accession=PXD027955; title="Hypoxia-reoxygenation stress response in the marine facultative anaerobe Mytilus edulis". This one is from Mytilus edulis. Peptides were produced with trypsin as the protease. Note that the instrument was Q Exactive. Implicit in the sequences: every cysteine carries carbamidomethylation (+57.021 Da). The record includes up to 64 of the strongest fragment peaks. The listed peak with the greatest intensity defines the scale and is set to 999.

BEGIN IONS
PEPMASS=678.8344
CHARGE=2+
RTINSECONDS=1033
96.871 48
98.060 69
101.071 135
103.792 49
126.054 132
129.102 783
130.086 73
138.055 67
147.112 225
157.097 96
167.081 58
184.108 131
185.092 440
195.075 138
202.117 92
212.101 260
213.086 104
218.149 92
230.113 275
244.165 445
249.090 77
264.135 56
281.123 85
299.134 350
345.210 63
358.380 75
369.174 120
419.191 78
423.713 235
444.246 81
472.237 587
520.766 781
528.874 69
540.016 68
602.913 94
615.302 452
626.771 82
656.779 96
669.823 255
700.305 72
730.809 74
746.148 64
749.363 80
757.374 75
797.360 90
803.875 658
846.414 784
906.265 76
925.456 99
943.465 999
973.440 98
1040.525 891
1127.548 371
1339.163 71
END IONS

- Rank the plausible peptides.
  * QTSPPPSTESTPK: very strong

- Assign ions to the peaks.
  147.112 y1, 244.165 y2, 345.210 y3, 749.363 y7, 846.414 y8, 423.713 y8++, 943.465 y9, 472.237 y9++, 1040.525 y10, 520.766 y10++, 1127.548 y11, 230.113 b2, 129.102 y1-H2O, 130.086 y1-NH3, 925.456 y9-H2O, 212.101 b2-H2O, 213.086 b2-NH3, 299.134 b3-H2O, 101.071 a1, 202.117 a2, 669.823 precursor-H2O++, 157.097 int(SP-CO), 167.081 int(SP-H2O), 185.092 int(SP)